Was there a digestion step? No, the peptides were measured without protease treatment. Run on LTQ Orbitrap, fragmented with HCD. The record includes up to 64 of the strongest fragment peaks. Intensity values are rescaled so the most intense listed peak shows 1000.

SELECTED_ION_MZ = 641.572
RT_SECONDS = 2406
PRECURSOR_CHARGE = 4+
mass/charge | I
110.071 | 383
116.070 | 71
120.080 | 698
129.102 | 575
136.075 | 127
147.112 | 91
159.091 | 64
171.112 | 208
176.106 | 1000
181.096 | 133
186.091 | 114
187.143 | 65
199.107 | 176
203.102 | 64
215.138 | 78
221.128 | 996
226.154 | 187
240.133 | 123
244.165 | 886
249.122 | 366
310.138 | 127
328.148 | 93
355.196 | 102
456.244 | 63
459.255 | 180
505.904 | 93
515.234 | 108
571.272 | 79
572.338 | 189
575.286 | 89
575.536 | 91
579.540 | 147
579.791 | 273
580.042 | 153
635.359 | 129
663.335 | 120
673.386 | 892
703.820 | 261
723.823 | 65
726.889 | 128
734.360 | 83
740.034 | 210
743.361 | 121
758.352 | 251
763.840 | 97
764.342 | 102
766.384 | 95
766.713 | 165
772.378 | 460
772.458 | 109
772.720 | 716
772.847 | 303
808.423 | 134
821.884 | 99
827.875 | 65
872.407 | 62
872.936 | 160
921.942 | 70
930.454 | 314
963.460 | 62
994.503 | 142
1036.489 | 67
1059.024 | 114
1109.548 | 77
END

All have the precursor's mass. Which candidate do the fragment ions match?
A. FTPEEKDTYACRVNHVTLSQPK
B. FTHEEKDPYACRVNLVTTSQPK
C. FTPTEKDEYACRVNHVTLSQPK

Result: C, FTPTEKDEYACRVNHVTLSQPK.

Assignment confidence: very strong, 99%
Matched peaks: imm(H) 110.071 | imm(F) 120.080 | y1-H2O 129.102 | imm(Y) 136.075 | y1 147.112 | internal TP-CO 171.112 | internal TP-H2O 181.096 | internal TL-CO 187.143 | internal TP 199.107 | internal TL 215.138 | a2 221.128 | y2-H2O 226.154 | y2 244.165 | b2 249.122 | internal PTE-H2O 310.138 | internal PTE 328.148 | y3-NH3 355.196 | internal PTEK 456.244 | y4 459.255 | internal PTEKD 571.272 | y5 572.338 | y20++++ 579.540 | y20++++ 13C 579.791 | y20++++ 13C2 580.042 | y17+++ 663.335 | y6 673.386 | y13++ 726.889 | y19+++ 740.034 | y20+++ 772.378 | y7 772.458 | y20+++ 13C 772.720 | y14++ 808.423 | b14++ 827.875 | y15++ 872.936 | y16-NH3++ 921.942 | y16++ 930.454 | y17++ 994.503 | y18++ 1059.024 | y19++ 1109.548